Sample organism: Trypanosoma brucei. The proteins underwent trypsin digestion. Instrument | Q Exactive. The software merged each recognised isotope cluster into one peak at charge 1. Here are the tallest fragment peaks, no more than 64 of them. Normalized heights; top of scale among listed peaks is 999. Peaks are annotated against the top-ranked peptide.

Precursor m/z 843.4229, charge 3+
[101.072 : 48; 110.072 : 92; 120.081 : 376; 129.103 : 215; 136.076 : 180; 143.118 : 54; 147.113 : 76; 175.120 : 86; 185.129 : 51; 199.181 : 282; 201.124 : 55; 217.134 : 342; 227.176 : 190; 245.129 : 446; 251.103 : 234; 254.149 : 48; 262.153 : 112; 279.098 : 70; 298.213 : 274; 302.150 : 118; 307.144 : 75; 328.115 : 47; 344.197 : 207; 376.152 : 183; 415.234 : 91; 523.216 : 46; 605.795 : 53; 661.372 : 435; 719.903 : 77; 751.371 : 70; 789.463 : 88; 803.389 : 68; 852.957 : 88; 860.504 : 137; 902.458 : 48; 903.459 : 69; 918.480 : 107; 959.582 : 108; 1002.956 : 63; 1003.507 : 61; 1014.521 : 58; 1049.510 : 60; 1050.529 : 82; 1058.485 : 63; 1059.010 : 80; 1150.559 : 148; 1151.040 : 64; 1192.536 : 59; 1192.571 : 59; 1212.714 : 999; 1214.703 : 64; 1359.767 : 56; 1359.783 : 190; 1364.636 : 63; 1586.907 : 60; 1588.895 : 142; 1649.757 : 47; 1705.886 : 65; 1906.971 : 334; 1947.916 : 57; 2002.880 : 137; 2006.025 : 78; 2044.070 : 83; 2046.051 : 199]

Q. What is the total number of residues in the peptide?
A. It contains 23 residues.

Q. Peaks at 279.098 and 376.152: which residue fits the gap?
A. That is a gap of 97.054, so it matches proline (P) (residue mass 97.053).

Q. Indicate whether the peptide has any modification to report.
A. No, none.

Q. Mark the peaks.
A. 147.113 -> y1 +K | 661.372 -> y6 | 789.463 -> y7 +K | 860.504 -> y8 +A | 959.582 -> y9 +V | 1212.714 -> y12 +PGV | 1359.783 -> y13 +F | 852.957 -> y16^2 +DTE | 918.480 -> y17^2 +M | 1906.971 -> y18 +A | 2006.025 -> y19 +V | 1003.507 -> y19^2 | 279.098 -> b2 +DY | 376.152 -> b3 +P | 523.216 -> b4 +F | 129.103 -> y1-H2O | 1947.916 -> b18-NH3 | 251.103 -> a2 | 217.134 -> int. PF-CO | 245.129 -> int. PF | 254.149 -> int. PGV | 302.150 -> int. FPG | 344.197 -> int. PFV | 415.234 -> int. PFVA | 120.081 -> immonium F | 136.076 -> immonium Y

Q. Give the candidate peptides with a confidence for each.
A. DYPFVAMDTEFPGVVAKPVGNFK
Chance of being right: 99%

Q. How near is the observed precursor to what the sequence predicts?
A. The mass error is +0.4 ppm, as the calculated m/z is 843.4225.

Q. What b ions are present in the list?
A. b2, b3 and b4.

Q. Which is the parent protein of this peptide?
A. poly(A)-specific ribonuclease (Tb06.3D8.300, Q583U3), residues 71 to 93.